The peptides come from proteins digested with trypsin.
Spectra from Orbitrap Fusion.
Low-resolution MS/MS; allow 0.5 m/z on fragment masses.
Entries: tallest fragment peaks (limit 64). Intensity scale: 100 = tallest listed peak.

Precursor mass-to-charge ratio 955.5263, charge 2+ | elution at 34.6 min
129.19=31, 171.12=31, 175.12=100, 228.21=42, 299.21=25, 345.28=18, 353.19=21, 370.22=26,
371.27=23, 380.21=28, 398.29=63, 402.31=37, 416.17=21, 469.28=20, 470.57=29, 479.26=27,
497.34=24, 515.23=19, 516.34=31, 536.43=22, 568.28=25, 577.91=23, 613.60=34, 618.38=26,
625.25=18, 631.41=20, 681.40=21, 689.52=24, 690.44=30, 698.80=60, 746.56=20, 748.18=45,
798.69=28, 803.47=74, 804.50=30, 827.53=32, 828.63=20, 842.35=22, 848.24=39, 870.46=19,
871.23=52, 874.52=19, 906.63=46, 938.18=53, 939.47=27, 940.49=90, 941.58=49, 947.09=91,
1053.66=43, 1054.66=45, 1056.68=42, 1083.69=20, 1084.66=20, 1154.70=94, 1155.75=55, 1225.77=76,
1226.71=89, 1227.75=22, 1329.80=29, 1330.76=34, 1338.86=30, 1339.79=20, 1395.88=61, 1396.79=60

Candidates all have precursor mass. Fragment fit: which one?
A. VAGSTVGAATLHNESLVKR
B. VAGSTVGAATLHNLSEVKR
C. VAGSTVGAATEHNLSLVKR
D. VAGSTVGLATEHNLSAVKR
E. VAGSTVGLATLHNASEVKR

(E)
Series b and y, matched ions: 14 for A, 16 for B, 14 for C, 19 for D and 23 for E.

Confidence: 99%
Peak labels:
171.12,b2
175.12,y1
228.21,b3
398.29,b5-H2O
402.31,y3
416.17,b5
497.34,b6-H2O
515.23,b6
577.91,y10(2+)
613.60,y11(2+)
618.38,y5
689.52,y6
690.44,b15(2+)
698.80,y13(2+)
748.18,y14(2+)
798.69,y15(2+)
803.47,y7
804.50,y7 isotope
842.35,y16(2+)
870.46,y17(2+)
940.49,y8
941.58,y8 isotope
1053.66,y9
1154.70,y10
1155.75,y10 isotope
1225.77,y11
1338.86,y12
1339.79,y12 isotope
1395.88,y13
1396.79,y13 isotope